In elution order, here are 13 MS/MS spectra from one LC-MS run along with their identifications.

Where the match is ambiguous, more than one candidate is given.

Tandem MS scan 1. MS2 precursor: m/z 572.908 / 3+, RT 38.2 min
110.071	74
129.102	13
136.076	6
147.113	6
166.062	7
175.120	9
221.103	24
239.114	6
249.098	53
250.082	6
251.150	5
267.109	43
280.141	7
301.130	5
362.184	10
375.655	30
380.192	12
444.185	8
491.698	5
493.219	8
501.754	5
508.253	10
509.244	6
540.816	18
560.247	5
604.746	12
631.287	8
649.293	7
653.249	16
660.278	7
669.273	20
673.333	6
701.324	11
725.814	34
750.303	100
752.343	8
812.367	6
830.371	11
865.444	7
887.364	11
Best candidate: EHLESAYHPC[+57.0215]GTC[+57.0215]R (fairly confident, 90%)
Monoisotopic mass: 1715.7144 Da
Fragment assignments:
175.120 y1
493.219 y4
653.249 y5
750.303 y6
375.655 y6^2+
887.364 y7
444.185 y7^2+
604.746 y10^2+
669.273 y11^2+
725.814 y12^2+
267.109 b2
380.192 b3
830.371 b7
249.098 b2-18
362.184 b3-18
649.293 b6-18
239.114 a2
251.150 HL internal
301.130 YH internal
110.071 imm. H
136.076 imm. Y

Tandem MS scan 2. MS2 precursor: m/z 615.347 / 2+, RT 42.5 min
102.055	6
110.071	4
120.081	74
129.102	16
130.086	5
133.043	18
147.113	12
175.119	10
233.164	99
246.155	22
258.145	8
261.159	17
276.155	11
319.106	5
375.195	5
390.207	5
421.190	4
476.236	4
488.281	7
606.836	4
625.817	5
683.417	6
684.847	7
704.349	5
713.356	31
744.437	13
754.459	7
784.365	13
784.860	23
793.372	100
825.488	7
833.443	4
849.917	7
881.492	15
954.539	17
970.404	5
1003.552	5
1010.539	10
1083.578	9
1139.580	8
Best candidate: RATQLLAAEEK (fairly confident, 90%)
Monoisotopic mass: 1228.6776 Da
Fragment assignments:
147.113 y1
276.155 y2
476.236 y4
683.417 b6
754.459 b7
825.488 b8
954.539 b9
1083.578 b10
129.102 y1-18
130.086 y1-17
258.145 y2-18
606.836 prec-17^2+
102.055 imm. E
Apparently also in the isolation window: FIC[+57.0215]GTQEEHKQLEAR [z=3] - y1 175.119, y2 246.155, b2 261.159, y3 375.195, b3 421.190, y4 488.281, y6 744.437, y7 881.492, y8 1010.539, y9 1139.580

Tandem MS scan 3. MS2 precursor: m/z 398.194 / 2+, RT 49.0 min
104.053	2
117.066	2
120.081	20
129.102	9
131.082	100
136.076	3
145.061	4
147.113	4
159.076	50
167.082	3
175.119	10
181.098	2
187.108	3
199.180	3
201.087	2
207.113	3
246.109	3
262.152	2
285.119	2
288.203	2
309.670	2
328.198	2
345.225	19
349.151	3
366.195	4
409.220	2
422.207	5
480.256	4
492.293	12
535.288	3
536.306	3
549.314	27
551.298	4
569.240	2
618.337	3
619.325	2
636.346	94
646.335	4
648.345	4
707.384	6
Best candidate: M[+15.9949]PAAFSR (fairly confident, 90%)
Monoisotopic mass: 794.3745 Da
Fragment assignments:
175.119 y1
262.152 y2
409.220 y3
480.256 y4
551.298 y5
648.345 y6
181.098 b2-64
366.195 prec-64^2+
104.053 imm. M
120.081 imm. F
Apparently also in the isolation window: SASGFGIR [z=2] - b2 159.076, b3 246.109, y2 288.203, y3 345.225, y4 492.293, y5 549.314, y6 636.346, y7 707.384

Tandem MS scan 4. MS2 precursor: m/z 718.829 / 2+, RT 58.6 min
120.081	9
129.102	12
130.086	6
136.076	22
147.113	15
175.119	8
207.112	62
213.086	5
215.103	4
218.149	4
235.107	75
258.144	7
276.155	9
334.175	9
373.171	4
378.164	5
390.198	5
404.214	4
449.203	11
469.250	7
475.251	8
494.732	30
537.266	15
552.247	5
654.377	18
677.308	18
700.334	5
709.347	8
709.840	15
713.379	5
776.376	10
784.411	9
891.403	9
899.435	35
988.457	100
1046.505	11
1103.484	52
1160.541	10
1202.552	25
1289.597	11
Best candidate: AYVDPDVSDAGEAK (confident, 99%)
Monoisotopic mass: 1435.6467 Da
Fragment assignments:
147.113 y1
218.149 y2
404.214 y4
475.251 y5
677.308 y7
776.376 y8
891.403 y9
988.457 y10
494.732 y10^2+
1103.484 y11
552.247 y11^2+
1202.552 y12
235.107 b2
334.175 b3
449.203 b4
129.102 y1-18
130.086 y1-17
207.112 a2
213.086 DP internal
215.103 VD internal
373.171 VSDA internal
378.164 YVD internal
136.076 imm. Y
Apparently also in the isolation window: RPNTPFADFNEK [z=2] - y2 276.155, y3 390.198, b4 469.250, y4 537.266, b7 784.411, b8 899.435, b9 1046.505, b10 1160.541, b11 1289.597

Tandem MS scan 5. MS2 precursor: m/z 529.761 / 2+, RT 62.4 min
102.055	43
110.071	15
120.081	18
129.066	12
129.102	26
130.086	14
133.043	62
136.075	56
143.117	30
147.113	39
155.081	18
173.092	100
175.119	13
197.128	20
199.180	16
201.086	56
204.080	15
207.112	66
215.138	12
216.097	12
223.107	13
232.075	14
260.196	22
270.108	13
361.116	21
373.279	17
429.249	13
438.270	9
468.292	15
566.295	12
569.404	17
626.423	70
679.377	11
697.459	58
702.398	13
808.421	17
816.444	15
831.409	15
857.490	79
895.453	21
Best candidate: YSELEVYR (fairly confident, 90%)
Monoisotopic mass: 1057.5080 Da
Fragment assignments:
175.119 y1
566.295 y4
679.377 y5
808.421 y6
895.453 y7
223.107 a2
102.055 imm. E
136.075 imm. Y
Apparently also in the isolation window: AEC[+57.0215]AGPVLLK [z=2] - y1 147.113, b2 201.086, y2 260.196, b3 361.116, y3 373.279, y5 569.404, y6 626.423, y7 697.459, y8 857.490

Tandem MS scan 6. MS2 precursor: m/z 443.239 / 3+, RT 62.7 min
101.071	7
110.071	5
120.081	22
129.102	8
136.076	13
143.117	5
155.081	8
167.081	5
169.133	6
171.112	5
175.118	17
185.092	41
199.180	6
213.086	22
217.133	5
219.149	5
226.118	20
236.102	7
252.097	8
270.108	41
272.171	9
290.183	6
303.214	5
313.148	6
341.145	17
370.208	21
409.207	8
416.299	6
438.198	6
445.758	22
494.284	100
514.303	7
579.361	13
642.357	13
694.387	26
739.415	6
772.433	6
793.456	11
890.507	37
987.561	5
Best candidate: DPGAPPVDYIKR (confident, 99%)
Monoisotopic mass: 1326.6932 Da
Fragment assignments:
175.118 y1
303.214 y2
416.299 y3
579.361 y4
290.183 y4^2+
694.387 y5
793.456 y6
890.507 y7
445.758 y7^2+
987.561 y8
494.284 y8^2+
213.086 b2
270.108 b3
341.145 b4
438.198 b5
252.097 b3-18
185.092 a2
313.148 a4
155.081 PG internal
226.118 PGA internal
409.207 PPVD internal
136.076 imm. Y

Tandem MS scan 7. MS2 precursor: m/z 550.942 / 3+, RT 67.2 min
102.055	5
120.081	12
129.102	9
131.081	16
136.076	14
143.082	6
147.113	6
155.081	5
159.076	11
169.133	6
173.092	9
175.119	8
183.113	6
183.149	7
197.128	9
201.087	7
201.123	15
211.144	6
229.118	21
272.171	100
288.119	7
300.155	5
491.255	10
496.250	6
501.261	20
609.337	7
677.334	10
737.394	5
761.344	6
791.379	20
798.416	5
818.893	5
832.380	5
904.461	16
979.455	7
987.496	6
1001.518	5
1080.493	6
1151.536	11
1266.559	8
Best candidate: LDATFAAYGEKPDPR (fairly confident, 90%)
Monoisotopic mass: 1649.8049 Da
Fragment assignments:
175.119 y1
272.171 y2
798.416 y7
229.118 b2
300.155 b3
201.123 a2
143.082 AA internal
155.081 AT-18 internal
173.092 AT internal
288.119 DAT internal
102.055 imm. E
120.081 imm. F
136.076 imm. Y

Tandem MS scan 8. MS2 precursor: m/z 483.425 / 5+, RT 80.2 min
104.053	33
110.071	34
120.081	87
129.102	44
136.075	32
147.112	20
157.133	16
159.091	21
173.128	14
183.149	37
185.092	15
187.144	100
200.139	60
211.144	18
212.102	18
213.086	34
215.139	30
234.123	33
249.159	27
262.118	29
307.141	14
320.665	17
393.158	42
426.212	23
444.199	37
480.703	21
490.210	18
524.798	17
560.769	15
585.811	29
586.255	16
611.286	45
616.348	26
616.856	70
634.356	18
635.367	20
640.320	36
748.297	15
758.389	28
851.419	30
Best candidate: NFMPLPDFGGHHPDPNPVHC[+57.0215]K (fairly confident, 90%)
Monoisotopic mass: 2412.0892 Da
Fragment assignments:
147.112 y1
307.141 y2
444.199 y3
640.320 y5
320.665 y5^2+
851.419 y7
426.212 y7^2+
262.118 b2
393.158 b3
490.210 b4
129.102 y1-18
234.123 a2
104.053 imm. M
110.071 imm. H
120.081 imm. F

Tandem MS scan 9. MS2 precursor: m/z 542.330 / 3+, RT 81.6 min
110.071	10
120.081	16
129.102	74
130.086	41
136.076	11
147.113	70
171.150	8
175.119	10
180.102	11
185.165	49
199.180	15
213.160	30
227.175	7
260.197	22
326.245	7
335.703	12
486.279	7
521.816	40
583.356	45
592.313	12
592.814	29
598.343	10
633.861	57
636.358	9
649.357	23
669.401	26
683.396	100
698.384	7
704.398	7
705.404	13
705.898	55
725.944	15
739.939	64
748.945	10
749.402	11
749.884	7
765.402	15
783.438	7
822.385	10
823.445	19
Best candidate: VVLRDDRIDLAVLK (fairly confident, 90%)
Monoisotopic mass: 1623.9672 Da
Fragment assignments:
147.113 y1
260.197 y2
521.816 y9^2+
583.356 b5
698.384 b6
598.343 b10^2+
633.861 b11^2+
683.396 b12^2+
739.939 b13^2+
129.102 y1-18
130.086 y1-17
705.404 y12-17^2+
171.150 a2
185.165 VL-28 internal
213.160 VL internal

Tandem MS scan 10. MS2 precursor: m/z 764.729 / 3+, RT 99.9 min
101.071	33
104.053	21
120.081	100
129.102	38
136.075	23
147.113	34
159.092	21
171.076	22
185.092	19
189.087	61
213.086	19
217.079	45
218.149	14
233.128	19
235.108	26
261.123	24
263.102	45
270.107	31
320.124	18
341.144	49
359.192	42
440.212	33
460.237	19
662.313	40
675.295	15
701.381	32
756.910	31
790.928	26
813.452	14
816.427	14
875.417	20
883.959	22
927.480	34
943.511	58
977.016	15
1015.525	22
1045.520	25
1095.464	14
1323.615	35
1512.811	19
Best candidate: FDGSPYLPHHLDGGLLITPDK (fairly confident, 90%)
Monoisotopic mass: 2291.1586 Da
Fragment assignments:
147.113 y1
359.192 y3
460.237 y4
1512.811 y14
756.910 y14^2+
813.452 y15^2+
943.511 y17^2+
263.102 b2
320.124 b3
129.102 y1-18
235.108 a2
120.081 imm. F
136.075 imm. Y

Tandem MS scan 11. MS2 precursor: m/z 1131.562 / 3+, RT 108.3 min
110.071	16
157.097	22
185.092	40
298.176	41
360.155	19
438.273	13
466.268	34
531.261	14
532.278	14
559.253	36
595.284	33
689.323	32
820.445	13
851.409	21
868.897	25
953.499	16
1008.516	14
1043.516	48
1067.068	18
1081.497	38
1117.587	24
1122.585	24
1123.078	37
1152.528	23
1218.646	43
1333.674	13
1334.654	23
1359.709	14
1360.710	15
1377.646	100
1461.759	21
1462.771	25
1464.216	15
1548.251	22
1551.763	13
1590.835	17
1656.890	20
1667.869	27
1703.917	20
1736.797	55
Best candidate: SPLPAPGAPLPHYVSTAPFDPQATESMTAAQSR (fairly confident, 90%)
Monoisotopic mass: 3391.6507 Da
Fragment assignments:
532.278 y5
851.409 y8
1081.497 y10
1152.528 y11
1377.646 y13
689.323 y13^2+
1736.797 y16
868.897 y16^2+
1464.216 y28^2+
1548.251 y30^2+
185.092 b2
298.176 b3
466.268 b5
1656.890 b17
1008.516 b20^2+
157.097 a2
438.273 a5
360.155 PFD internal
110.071 imm. H

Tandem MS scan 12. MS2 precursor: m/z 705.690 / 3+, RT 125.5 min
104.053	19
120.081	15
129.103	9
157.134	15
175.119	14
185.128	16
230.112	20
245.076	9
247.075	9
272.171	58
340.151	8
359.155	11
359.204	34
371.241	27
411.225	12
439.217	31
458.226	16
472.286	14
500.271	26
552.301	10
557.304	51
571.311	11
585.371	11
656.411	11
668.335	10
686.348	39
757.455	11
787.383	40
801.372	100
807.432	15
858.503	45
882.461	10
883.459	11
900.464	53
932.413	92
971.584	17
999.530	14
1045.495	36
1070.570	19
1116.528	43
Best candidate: TQEVLTDLVALMDEGEVPR (confident, 99%)
Monoisotopic mass: 2114.0565 Da
Fragment assignments:
175.119 y1
272.171 y2
371.241 y3
557.304 y5
686.348 y6
801.372 y7
932.413 y8
1045.495 y9
1116.528 y10
230.112 b2
359.155 b3
458.226 b4
571.311 b5
787.383 b7
900.464 b8
999.530 b9
1070.570 b10
668.335 y6-18
882.461 b8-18
157.134 AL-28 internal
185.128 AL internal
245.076 DE internal
247.075 MD internal
104.053 imm. M
883.459 b8-18 M+1

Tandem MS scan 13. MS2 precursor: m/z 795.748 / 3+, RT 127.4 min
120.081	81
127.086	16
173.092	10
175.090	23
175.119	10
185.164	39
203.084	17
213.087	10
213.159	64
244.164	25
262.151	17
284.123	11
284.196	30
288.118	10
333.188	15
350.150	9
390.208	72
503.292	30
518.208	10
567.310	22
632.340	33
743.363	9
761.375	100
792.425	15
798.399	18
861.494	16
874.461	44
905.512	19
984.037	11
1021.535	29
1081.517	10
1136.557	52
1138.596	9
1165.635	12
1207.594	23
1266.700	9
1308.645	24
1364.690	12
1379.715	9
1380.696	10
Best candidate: LVAPDAPGALTATADFIEELGASR (confident, 99%)
Monoisotopic mass: 2384.2224 Da
Fragment assignments:
175.119 y1
262.151 y2
333.188 y3
390.208 y4
503.292 y5
632.340 y6
761.375 y7
874.461 y8
1021.535 y9
1136.557 y10
1207.594 y11
1308.645 y12
213.159 b2
284.196 b3
567.310 b6
792.425 b9
905.512 b10
1364.690 b15
743.363 y7-18
185.164 a2
173.092 TA internal
213.087 PD internal
284.123 APD internal
288.118 TAD internal
120.081 imm. F

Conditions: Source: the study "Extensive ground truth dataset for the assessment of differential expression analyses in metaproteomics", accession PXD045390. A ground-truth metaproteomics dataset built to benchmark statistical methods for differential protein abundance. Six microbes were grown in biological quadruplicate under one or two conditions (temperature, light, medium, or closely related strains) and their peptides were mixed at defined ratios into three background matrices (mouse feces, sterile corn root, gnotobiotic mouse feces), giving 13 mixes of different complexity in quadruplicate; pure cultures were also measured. The digest was prepared with trypsin. Instrument: Orbitrap Exploris 480, HCD.